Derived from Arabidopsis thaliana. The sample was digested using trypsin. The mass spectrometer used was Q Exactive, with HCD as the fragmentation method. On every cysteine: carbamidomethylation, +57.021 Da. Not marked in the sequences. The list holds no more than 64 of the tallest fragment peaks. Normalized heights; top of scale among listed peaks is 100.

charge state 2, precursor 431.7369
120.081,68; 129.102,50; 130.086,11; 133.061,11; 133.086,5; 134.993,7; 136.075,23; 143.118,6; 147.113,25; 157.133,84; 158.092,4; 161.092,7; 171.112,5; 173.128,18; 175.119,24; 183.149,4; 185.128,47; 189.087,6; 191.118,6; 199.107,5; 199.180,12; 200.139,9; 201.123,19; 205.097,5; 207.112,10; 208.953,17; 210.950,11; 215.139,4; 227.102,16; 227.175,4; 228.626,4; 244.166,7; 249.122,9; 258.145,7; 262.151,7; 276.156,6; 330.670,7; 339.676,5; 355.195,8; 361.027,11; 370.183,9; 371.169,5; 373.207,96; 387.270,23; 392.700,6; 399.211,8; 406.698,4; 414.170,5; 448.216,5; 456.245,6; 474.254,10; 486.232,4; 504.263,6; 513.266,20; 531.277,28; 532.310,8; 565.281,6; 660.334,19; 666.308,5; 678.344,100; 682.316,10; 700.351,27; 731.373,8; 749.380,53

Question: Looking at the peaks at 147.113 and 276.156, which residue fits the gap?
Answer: The observed gap, 129.043, agrees with the residue mass of glutamate (E), 129.043.

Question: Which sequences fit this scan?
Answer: LAFGTPEK (prob. 99%)

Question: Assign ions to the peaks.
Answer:
678.34  y6
373.21  y3
157.13  a2
120.08  imm F
749.38  y7
129.10  y1-18
185.13  b2
531.28  y5
147.11  y1
513.27  y5-18
660.33  y6-18
227.10  int. PE
130.09  y1-17
474.25  y4
731.37  y7-18
355.20  y3-18
330.67  y6-18^2
258.15  y2-18
456.25  y4-18
276.16  y2
199.11  int. TP
339.68  y6^2
205.10  int. FG
171.11  int. TP-28
228.63  y4-18^2

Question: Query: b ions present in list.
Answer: b2.